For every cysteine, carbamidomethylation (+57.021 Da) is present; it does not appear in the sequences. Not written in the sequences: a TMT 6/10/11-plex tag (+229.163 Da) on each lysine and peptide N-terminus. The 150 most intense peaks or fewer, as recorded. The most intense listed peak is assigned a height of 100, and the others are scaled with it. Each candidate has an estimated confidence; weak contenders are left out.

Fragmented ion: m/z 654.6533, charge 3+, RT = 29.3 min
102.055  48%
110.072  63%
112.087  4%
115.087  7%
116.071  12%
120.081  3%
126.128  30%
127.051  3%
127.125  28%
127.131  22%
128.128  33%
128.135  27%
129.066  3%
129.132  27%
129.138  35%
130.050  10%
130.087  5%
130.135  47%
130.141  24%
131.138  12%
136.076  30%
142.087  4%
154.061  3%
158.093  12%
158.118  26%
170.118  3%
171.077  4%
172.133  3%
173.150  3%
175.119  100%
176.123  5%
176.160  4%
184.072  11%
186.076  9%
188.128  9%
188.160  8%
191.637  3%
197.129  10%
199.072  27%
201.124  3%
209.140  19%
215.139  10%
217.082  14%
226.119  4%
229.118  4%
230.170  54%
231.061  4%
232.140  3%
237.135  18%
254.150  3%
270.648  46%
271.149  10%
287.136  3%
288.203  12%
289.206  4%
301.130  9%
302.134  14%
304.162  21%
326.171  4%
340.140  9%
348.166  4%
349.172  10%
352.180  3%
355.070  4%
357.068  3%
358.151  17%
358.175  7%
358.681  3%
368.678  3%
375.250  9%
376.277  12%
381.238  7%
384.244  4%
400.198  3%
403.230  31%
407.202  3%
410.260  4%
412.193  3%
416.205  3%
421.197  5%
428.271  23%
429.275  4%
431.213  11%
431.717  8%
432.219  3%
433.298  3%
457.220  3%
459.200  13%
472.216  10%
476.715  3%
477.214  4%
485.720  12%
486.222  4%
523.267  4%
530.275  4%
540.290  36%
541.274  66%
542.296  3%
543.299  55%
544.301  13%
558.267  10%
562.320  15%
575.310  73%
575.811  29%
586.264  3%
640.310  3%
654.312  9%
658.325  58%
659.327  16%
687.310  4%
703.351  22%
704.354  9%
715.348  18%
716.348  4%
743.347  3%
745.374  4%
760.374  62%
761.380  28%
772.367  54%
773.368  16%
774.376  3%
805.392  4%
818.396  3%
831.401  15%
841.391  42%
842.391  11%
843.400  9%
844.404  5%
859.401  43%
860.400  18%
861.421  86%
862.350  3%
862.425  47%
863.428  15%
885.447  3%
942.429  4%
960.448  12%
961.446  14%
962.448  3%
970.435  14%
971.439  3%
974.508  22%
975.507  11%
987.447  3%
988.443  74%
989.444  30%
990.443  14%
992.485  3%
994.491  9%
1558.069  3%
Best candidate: PTDDGGSEITGYHVER, probability 0.99
Mods: only the fixed ones; Monoisotopic mass: 1960.9329 Da; Error: +2.6 ppm; Matched intensity: 76%; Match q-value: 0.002; Species: Mus musculus; Neutral mass: 1960.938 Da; Order not fixed by the main ion series: P1-T2
Fragment ions:
* 102.055 = Imm-E
* 110.072 = Imm-H
* 112.087 = Imm-R-17
* 126.128 = reporter
* 127.125 = reporter
* 127.131 = reporter
* 128.128 = reporter
* 128.135 = reporter
* 129.132 = reporter
* 129.138 = reporter
* 130.135 = reporter
* 130.141 = reporter
* 131.138 = reporter
* 136.076 = Imm-Y
* 158.093 = y1-17
* 175.119 = y1
* 176.123 = y1 M+1
* 197.129 = int(IT-18)
* 199.072 = int(TD-18)
* 201.124 = int(VE-28)
* 209.140 = int(HV-28)
* 215.139 = int(IT)
* 217.082 = int(TD)
* 229.118 = int(VE)
* 230.170 = cleaved tag
* 231.061 = int(DD)
* 237.135 = int(HV)
* 270.648 = y4^2
* 271.149 = y4^2 M+1
* 287.136 = y2-17
* 301.130 = int(YH)
* 304.162 = y2
* 352.180 = y5^2
* 358.151 = int(GYH)
* 400.198 = int(YHV)
* 403.230 = y3
* 410.260 = b2-18
* 428.271 = b2
* 429.275 = b2 M+1
* 431.213 = y7^2
* 431.717 = y7^2 M+1
* 432.219 = y7^2 M+2
* 457.220 = int(GYHV)
* 459.200 = int(TGYH)
* 523.267 = y4-17
* 540.290 = y4
* 543.299 = b3
* 544.301 = b3 M+1
* 640.310 = b4-18
* 658.325 = b4
* 659.327 = b4 M+1
* 703.351 = y5
* 704.354 = y5 M+1
* 715.348 = b5
* 716.348 = b5 M+1
* 743.347 = y6-17
* 760.374 = y6
* 761.380 = y6 M+1
* 772.367 = b6
* 773.368 = b6 M+1
* 774.376 = b6 M+2
* 831.401 = a7
* 841.391 = b7-18
* 842.391 = b7-18 M+1
* 843.400 = b7-18 M+2
* 844.404 = b7-18 M+3
* 859.401 = b7
* 860.400 = b7 M+1
* 861.421 = y7
* 862.425 = y7 M+1
* 863.428 = y7 M+2
* 960.448 = a8
* 961.446 = a8 M+1
* 962.448 = a8 M+2
* 970.435 = b8-18
* 971.439 = b8-18 M+1
* 974.508 = y8
* 975.507 = y8 M+1
* 988.443 = b8
* 989.444 = b8 M+1
* 990.443 = b8 M+2

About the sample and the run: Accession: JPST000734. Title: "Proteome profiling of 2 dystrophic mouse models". The material is from Mus musculus. The peptides come from proteins digested with trypsin. Fragmentation by HCD; spectra measured on Q Exactive.